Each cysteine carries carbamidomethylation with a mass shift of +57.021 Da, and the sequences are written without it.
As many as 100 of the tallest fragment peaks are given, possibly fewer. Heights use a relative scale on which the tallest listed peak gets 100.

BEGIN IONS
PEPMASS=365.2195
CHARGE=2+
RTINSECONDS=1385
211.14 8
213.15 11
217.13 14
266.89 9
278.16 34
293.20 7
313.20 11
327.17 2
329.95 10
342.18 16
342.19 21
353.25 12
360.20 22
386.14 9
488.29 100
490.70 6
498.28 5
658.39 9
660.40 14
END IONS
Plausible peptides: {"AAVPIMK": "highly likely"}
Mods: none
Chemical formula: C33H60N8O8S
Calculated monoisotopic mass: 728.4255 Da
Share of listed intensity explained: 44%
Measured neutral mass: 728.424 Da
Order taken from the database: A2-V3, P4-I5, M6-K7
Annotation:
y2: 278.16
y4: 488.29
y6: 658.39

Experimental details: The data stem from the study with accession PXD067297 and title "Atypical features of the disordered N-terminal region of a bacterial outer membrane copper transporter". This one is from Caulobacter vibrioides NA1000. Sample conditions: strain: NA1000; medium: PYE. The digestion used trypsin. Instrument of acquisition: timsTOF Pro.